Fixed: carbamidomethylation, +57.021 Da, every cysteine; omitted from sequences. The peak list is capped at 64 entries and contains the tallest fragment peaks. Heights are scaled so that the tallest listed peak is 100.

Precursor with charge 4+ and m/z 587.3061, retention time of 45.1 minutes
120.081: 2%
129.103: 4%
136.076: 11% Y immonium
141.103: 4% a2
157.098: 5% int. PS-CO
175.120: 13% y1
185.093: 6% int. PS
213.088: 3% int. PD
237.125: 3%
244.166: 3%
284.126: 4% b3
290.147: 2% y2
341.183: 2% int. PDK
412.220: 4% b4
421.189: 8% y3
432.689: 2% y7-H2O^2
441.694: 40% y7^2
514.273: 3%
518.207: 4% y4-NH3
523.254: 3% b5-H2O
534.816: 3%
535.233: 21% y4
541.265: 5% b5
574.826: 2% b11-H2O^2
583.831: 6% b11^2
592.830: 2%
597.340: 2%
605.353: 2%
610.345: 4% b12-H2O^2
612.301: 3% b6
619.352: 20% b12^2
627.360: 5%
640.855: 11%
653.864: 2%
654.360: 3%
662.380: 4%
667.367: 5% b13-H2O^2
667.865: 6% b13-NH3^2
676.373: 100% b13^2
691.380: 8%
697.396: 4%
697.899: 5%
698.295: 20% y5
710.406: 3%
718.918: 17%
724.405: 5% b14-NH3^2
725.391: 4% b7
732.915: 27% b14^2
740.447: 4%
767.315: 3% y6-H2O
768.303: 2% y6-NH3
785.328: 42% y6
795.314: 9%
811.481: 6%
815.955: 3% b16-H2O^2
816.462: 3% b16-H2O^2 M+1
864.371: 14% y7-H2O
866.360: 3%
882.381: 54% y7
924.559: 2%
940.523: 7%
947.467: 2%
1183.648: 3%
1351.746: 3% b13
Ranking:
* APDKEAILRATANLPSYNMDR: 99%
Modified residues: none; Chemical formula: C100H164N30O33S; Monoisotopic mass: 2345.1798 Da; Precursor mass error: +6.6 ppm; Intensity explained: 79%; Bond coverage: 15 of 20; Protein match: Ubiquitin-associated domain-containing protein 1 (UBAC1, Q9BSL1); Protein positions: 118-138; Organism: Homo sapiens; Residues whose order the peaks leave open: A1-D3, L8-T11

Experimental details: The sample was obtained from Homo sapiens. The protease here was trypsin. Dissociation method: HCD.